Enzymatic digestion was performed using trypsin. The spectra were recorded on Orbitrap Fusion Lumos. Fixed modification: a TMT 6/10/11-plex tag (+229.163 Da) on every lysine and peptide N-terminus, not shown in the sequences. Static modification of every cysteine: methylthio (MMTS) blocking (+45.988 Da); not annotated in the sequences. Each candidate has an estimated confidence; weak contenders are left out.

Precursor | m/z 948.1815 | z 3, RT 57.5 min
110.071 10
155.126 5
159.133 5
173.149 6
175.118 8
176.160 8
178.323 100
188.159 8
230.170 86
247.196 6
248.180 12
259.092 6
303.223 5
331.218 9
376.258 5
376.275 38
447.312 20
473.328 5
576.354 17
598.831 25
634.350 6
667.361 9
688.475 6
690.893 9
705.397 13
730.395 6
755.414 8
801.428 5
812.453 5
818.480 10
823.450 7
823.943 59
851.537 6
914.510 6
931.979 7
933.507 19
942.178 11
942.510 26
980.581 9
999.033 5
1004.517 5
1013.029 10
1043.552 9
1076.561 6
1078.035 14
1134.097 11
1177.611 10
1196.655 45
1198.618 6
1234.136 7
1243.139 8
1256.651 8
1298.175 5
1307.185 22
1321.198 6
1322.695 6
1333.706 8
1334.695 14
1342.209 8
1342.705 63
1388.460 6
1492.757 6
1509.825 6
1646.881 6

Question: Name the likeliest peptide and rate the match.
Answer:
* TKYETDAIQ[Deamidated]RTEELEEAK: 0.99

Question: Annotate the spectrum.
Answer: 376.275 y1; 447.312 y2; 576.354 y3; 705.397 y4; 818.480 y5; 1076.561 y7; 1177.611 y8; 1333.706 y9; 667.361 y9^2; 1646.881 y12; 823.943 y12^2; 931.979 y14^2; 1078.035 y16^2; 1256.651 y17^2; 331.218 b1; 688.475 b2; 851.537 b3; 980.581 b4; 1196.655 b6; 598.831 b6^2; 634.350 b7^2; 690.893 b8^2; 1509.825 b9; 755.414 b9^2; 1013.029 b13^2; 1134.097 b15^2; 1198.618 b16^2; 1234.136 b17^2; 1004.517 b13-NH3^2; 303.223 a1; 942.178 p-H2O^3; 942.510 p-NH3^3; 259.092 int. EE; 230.170 whole tag

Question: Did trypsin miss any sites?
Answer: The peptide has 2, after K2 and R10.